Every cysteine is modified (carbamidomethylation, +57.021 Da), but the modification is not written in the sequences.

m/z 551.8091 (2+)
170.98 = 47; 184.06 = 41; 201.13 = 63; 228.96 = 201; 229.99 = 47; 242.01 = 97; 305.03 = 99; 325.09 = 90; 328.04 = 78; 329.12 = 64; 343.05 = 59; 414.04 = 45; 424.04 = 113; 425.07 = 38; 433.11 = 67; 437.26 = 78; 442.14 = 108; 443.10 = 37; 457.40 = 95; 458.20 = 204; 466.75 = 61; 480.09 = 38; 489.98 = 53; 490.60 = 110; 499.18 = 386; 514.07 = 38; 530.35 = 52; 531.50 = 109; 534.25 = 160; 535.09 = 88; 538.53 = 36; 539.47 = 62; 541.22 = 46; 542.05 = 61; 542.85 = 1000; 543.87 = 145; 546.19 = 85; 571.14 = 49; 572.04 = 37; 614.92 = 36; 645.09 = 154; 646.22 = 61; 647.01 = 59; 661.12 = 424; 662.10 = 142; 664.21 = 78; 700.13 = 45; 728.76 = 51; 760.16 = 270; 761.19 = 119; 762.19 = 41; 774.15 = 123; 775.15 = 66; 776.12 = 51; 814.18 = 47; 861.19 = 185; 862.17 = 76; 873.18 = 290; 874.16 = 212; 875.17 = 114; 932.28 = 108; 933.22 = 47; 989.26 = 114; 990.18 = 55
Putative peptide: IGATVDLQSAK
Confidence: 99%
Modified residues: none; Explained intensity: 48%; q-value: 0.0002; Observed mass: 1101.604 Da; Stretches of unproven order: S9-K11
Annotated peaks: 305.03 [y3], 433.11 [y4], 546.19 [y5], 661.12 [y6], 760.16 [y7], 861.19 [y8], 932.28 [y9], 466.75 [y9^2], 989.26 [y10], 170.98 [b2], 242.01 [b3], 343.05 [b4], 442.14 [b5], 325.09 [b4-H2O], 424.04 [b5-H2O], 414.04 [a5], 542.85 [precursor-H2O^2], 425.07 [b5-H2O iso1], 443.10 [b5 iso1], 662.10 [y6 iso1], 761.19 [y7 iso1], 862.17 [y8 iso1], 933.22 [y9 iso1], 990.18 [y10 iso1]

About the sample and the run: Protein cleavage by trypsin. Note that fragmentation was by CID. MS2 resolution: low (0.5 m/z tolerance).